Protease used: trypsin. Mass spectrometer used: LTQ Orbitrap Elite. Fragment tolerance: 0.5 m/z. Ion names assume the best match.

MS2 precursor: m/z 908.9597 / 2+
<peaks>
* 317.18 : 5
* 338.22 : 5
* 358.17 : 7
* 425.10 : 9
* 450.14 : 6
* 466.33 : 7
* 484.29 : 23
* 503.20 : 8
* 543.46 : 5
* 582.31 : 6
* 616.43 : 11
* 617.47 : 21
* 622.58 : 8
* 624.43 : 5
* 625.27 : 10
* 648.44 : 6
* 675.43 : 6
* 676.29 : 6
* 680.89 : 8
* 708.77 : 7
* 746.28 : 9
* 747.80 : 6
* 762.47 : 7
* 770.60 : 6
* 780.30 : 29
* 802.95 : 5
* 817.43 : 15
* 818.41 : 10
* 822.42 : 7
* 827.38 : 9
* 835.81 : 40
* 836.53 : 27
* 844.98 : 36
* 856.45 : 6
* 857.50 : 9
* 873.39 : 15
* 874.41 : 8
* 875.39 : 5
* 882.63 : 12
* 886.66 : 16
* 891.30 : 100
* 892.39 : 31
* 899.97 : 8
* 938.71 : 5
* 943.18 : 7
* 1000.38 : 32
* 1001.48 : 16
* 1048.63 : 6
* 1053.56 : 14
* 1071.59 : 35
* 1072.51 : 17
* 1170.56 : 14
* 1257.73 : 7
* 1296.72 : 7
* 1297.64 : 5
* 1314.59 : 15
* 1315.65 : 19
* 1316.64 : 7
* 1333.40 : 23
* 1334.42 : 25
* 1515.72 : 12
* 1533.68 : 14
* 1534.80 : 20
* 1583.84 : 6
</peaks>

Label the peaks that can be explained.
| m/z | ion |
|---|---|
| 484.29 | y4+ |
| 856.45 | y8+ |
| 1000.38 | y10+ |
| 1071.59 | y11+ |
| 1170.56 | y12+ |
| 1257.73 | y13+ |
| 1314.59 | y14+ |
| 844.98 | y18++ |
| 503.20 | b5+ |
| 746.28 | b8+ |
| 817.43 | b9+ |
| 1048.63 | b12+ |
| 1333.40 | b15+ |
| 1533.68 | b17+ |
| 466.33 | y4-H2O+ |
| 582.31 | y5-NH3+ |
| 1053.56 | y11-H2O+ |
| 1296.72 | y14-H2O+ |
| 1315.65 | b15-H2O+ |
| 1515.72 | b17-H2O+ |
| 835.81 | b18++ or y18-H2O++ |
| 899.97 | p-H2O++ |
| 818.41 | b9+ 13C |
| 1001.48 | y10+ 13C |
| 1072.51 | y11+ 13C |

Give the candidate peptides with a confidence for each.
KASSEGSVASGSGLDSLHK
Conf.: 0.99